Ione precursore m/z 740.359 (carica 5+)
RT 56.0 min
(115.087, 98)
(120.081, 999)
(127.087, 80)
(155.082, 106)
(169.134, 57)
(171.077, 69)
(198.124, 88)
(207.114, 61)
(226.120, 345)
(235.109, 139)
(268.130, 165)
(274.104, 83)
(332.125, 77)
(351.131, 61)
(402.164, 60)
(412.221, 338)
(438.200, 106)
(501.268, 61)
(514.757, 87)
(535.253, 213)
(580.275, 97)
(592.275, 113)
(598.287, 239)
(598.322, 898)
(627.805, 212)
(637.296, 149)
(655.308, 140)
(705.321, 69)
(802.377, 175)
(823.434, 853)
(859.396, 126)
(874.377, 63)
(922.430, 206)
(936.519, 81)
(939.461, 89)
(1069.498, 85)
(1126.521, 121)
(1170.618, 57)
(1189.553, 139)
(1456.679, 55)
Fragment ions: y_4 501.27, y_5 598.32, y_7 823.43, y_7^2 412.22, y_8 936.52, y_10 1170.62, y_17^2 939.46, b_3 274.10, b_5 402.16, b_7 598.29, b_8 655.31, b_11 922.43, b_14 1189.55, b_17 1456.68, b_7-H2O 580.28, b_8-H2O 637.30, GP-CO internal 127.09, GP internal 155.08, P[Oxidation]G internal 171.08, PQ-CO internal 198.12, FS-CO internal 207.11, PQ internal 226.12, FS internal 235.11, GPP[Oxidation] internal 268.13, P[Oxidation]GPP[Oxidation]G internal 438.20, PP[Oxidation]GPP[Oxidation]G internal 535.25, immonium F 120.08
Call: TGDAGPVGPP[Oxidation]GPP[Oxidation]GPP[Oxidation]GPP[Oxidation]GPPSGGFDFSFLPQPPQEK, very low
Measured neutral mass: 3696.759 Da

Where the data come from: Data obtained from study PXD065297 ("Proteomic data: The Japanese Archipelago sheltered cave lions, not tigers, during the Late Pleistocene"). Experimental condition: organism: Panthera leo; material: bone; setting: modern museum specimen; extract: ammonium bicarbonate extraction, trypsin digestion. The digest was prepared with trypsin. Mass spectrometer: Orbitrap Exploris 480. Fragmentation method: HCD.